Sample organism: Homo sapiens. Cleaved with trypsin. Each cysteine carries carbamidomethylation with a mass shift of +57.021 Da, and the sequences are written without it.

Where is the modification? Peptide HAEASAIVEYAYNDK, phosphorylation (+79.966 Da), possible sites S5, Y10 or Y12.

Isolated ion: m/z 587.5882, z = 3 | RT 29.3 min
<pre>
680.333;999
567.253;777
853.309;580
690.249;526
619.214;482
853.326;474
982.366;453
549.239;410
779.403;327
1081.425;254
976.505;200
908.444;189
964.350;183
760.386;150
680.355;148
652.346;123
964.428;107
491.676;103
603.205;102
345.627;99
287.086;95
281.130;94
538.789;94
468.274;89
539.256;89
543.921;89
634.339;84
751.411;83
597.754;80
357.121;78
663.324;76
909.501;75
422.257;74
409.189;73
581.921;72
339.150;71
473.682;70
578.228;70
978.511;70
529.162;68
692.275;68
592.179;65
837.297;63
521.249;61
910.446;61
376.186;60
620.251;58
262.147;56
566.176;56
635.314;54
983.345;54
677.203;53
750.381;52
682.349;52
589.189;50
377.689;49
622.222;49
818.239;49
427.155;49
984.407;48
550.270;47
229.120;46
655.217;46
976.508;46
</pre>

The modification lies on Y12, hence HAEASAIVEYAY[Phospho]NDK. The fragment evidence, y5^2 at 345.627, y4 at 619.214 and y5 at 690.249, agrees with Y12 but not with Y10. Y12, not S5, is consistent with b6 at 567.253, b7 at 680.333 and y6 at 853.309.

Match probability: 99%
Peak assignments: VE internal 229.120, y5^2 345.627, y3 376.186, b4 409.189, y6^2 427.155, y7^2 491.676, a6 539.256, b6-18 549.239, b6 567.253, precursor-17^3 581.921, YAY[Phospho]N internal 592.179, y9^2 597.754, y4 619.214, b7 680.333, y5 690.249, a8 751.411, b8 779.403, y6 853.309, b9 908.444, y7-18 964.350, y7 982.366, y8 1081.425